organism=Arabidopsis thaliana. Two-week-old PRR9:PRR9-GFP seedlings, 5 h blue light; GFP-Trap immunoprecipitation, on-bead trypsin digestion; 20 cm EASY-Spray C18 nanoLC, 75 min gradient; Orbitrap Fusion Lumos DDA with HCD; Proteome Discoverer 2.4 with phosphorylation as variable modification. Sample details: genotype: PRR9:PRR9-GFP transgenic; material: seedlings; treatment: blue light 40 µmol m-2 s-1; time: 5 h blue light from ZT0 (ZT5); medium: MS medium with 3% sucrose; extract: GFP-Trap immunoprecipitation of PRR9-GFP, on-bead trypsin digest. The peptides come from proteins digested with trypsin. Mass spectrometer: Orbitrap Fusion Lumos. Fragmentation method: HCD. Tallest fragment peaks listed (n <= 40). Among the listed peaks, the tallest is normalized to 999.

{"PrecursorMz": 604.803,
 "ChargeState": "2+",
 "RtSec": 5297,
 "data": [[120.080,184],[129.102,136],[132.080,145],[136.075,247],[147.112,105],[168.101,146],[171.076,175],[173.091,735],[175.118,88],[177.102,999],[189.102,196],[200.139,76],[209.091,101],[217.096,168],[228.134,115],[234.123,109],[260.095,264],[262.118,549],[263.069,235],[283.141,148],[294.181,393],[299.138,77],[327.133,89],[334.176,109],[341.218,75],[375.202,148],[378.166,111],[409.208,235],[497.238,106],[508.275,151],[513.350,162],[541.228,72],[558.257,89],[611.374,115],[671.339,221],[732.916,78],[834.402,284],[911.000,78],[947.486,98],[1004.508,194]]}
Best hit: [+57.0215]-FGLYYVDFK [85%]
Modifications: carbamidomethylation on the N-terminus
Elemental formula: C61H81N11O15
Monoisotopic mass: 1207.5914 Da
Matched intensity: 59%
Backbone bonds with an ion: 8 of 8
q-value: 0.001
Matched peaks:
imm. F: 120.080
y1-18: 129.102
imm. Y: 136.075
y1: 147.112
a1: 177.102
a2: 234.123
b2: 262.118
y2: 294.181
int YY-28: 299.138
int YY: 327.133
int GLY: 334.176
b3: 375.202
int YVD: 378.166
y3: 409.208
int GLYY: 497.238
y4: 508.275
int YYVD: 541.228
y5: 671.339
y6: 834.402
y7: 947.486
y8: 1004.508